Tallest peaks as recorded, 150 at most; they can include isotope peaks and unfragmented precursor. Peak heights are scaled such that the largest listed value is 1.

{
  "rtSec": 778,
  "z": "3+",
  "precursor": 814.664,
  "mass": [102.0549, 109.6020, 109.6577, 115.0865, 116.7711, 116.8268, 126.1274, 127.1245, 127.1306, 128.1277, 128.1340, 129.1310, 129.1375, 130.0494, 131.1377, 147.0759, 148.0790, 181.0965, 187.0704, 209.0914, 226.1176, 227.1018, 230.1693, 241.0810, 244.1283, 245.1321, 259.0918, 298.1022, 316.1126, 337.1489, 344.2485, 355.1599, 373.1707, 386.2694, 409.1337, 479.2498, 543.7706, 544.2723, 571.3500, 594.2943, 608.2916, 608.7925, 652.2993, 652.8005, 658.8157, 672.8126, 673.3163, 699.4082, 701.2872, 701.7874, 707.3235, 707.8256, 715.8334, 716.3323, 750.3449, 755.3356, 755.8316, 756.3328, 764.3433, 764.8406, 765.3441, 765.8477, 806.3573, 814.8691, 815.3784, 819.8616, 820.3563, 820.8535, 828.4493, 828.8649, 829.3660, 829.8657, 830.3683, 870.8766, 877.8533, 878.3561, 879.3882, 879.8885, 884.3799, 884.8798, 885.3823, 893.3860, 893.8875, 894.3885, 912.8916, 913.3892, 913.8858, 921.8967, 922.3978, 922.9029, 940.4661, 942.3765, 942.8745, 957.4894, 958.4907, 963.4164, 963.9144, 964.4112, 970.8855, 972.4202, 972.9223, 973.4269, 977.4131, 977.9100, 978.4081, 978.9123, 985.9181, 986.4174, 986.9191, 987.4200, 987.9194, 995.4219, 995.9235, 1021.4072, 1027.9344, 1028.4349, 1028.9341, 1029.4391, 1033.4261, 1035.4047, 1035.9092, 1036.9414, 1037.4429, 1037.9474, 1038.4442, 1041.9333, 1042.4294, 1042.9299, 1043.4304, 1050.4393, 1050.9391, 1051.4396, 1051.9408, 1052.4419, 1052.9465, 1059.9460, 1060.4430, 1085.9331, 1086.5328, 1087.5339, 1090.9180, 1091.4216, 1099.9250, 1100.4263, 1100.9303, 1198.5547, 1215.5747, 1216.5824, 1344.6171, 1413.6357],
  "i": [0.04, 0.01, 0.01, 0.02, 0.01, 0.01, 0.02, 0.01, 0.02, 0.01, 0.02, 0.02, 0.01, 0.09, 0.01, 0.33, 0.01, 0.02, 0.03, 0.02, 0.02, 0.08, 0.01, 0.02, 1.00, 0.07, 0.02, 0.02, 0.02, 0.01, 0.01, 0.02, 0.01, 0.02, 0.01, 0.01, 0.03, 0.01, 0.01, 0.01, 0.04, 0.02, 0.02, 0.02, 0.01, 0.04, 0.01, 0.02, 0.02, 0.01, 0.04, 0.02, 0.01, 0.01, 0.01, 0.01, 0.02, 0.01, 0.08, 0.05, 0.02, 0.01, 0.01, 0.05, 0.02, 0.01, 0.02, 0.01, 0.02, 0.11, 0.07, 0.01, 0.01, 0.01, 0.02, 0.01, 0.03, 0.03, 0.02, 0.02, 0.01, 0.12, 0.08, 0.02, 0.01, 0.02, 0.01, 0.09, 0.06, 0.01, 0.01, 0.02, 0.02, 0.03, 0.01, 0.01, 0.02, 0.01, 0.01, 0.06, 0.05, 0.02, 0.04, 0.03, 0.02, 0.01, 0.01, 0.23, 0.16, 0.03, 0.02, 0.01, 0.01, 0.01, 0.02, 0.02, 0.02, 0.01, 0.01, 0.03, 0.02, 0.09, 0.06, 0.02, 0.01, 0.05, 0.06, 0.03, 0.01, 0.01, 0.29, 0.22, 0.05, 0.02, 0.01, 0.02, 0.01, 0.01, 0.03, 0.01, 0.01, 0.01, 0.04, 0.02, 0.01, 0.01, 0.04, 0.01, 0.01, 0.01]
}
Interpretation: [+229.1629]-RGQQEEEEES[+79.9663]NEEGEEPQ 99%
Molecular formula: C90[13C]4H146N26[15N]O47P
Calculated mass: 2440.9707 Da
Intensity explained: 74%
Cleavages seen: 14 of 17
Species: Danio rerio
Annotation:
mz,ion
102.05,Imm-E
126.13,tag reporter
127.12,tag reporter
127.13,tag reporter
128.13,tag reporter
128.13,tag reporter
129.13,tag reporter
129.14,tag reporter
131.14,tag reporter
147.08,y1
148.08,y1 13C
187.07,EG internal
226.12,y2-H2O
227.10,y2-NH3
230.17,tag ion
241.08,EE-H2O internal
244.13,y2
245.13,y2 13C
259.09,EE internal
298.10,EEG-H2O internal
316.11,EEG internal
355.16,y3-H2O
373.17,y3
386.27,b1
479.25,b6++
543.77,b7++
544.27,b7++ 13C
571.35,b3
608.29,b8++
608.79,b8++ 13C
672.81,b9++
673.32,b9++ 13C
699.41,b4
707.32,b10-H3PO4++
707.83,b10-H3PO4++ 13C
764.34,b11-H3PO4++
764.84,b11-H3PO4++ 13C
765.34,b11-H3PO4++ 13C2
765.85,b11-H3PO4++ 13C3
828.45,b5
828.86,b12-H3PO4++
829.37,b12-H3PO4++ 13C
829.87,b12-H3PO4++ 13C2
830.37,b12-H3PO4++ 13C3
877.85,b12++
878.36,b12++ 13C
893.39,b13-H3PO4++
893.89,b13-H3PO4++ 13C
894.39,b13-H3PO4++ 13C2
921.90,b14-H3PO4++
922.40,b14-H3PO4++ 13C
922.90,b14-H3PO4++ 13C2
940.47,b6-NH3
942.38,b13++
942.87,b13++ 13C
957.49,b6
958.49,b6 13C
970.89,b14++
986.42,b15-H3PO4++
986.92,b15-H3PO4++ 13C
987.42,b15-H3PO4++ 13C2
987.92,b15-H3PO4++ 13C3
1035.40,b15++
1035.91,b15++ 13C
1050.94,b16-H3PO4++
1051.44,b16-H3PO4++ 13C
1051.94,b16-H3PO4++ 13C2
1052.44,b16-H3PO4++ 13C3
1086.53,b7
1087.53,b7 13C
1090.92,b16-H2O++
1091.42,b16-H2O++ 13C
1099.93,b16++
1100.43,b16++ 13C
1100.93,b16++ 13C2
1198.55,b8-NH3
1215.57,b8
1216.58,b8 13C
1344.62,b9
1413.64,b10-H3PO4

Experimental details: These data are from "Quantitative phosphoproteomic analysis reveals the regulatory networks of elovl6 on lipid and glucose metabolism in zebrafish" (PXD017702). The sample was taken from Danio rerio. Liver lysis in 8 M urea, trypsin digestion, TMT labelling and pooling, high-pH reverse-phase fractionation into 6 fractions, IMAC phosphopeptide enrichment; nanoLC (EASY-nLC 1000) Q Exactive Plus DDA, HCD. Conditions of this sample: material: liver; extract: IMAC phosphopeptide enrichment; tmt mix: wild type and elovl6 knockout livers. Cleaved with trypsin. How were the spectra acquired? On Q Exactive Plus, using HCD.